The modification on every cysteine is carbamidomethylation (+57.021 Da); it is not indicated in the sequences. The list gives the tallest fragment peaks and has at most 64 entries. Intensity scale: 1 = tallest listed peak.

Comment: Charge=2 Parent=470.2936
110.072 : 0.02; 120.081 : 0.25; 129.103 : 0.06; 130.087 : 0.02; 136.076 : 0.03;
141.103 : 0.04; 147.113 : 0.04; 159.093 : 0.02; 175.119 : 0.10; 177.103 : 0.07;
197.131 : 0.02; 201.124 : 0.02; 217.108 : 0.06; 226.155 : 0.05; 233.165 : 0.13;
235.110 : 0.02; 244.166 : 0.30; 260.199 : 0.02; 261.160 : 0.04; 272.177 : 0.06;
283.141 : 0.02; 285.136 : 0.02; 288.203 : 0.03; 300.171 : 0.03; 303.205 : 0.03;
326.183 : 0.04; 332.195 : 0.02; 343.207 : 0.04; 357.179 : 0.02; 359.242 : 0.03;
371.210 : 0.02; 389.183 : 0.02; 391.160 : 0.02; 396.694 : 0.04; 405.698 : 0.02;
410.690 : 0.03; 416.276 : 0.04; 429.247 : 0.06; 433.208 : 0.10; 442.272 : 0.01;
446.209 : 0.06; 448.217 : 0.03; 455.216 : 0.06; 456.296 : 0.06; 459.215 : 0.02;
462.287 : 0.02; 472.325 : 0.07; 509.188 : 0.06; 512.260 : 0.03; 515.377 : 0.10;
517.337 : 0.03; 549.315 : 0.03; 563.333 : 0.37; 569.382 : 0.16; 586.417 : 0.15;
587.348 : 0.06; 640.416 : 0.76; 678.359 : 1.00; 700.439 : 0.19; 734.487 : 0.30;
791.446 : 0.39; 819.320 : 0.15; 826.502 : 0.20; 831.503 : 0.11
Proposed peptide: IWALLPAR, 0.99
Mods: none
Protein match: Protein-lysine N-methyltransferase BN1205_002770 (BN1205_002770, B6KHC2)
Location: 472-479
Precursor neutral mass: 938.573 Da
Assignments:
175.119,y1+ +R
343.207,y3+ +PA
456.296,y4+ +L
569.382,y5+ +L
640.416,y6+ +A
826.502,y7+ +W
300.171,b2+ +IW
371.210,b3+ +A
326.183,y3-NH3+
272.177,a2+
159.093,W immonium

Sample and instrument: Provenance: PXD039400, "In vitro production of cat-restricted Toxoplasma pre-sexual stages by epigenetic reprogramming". The study's record names Homo sapiens and Toxoplasma gondii RH. Conditions of this sample: strain: RH AP2XII-1 mAID / AP2XI-2 mAID; material: infected human foreskin fibroblast cells; genotype: AP2XII-1 and AP2XI-2 conditional double knockdown (auxin-inducible degron); treatment: indole-3-acetic acid (AP2 depletion); time: 48 h; medium: DMEM with 10% fetal bovine serum. Digestion was done with trypsin. MS/MS acquired on Q Exactive HF.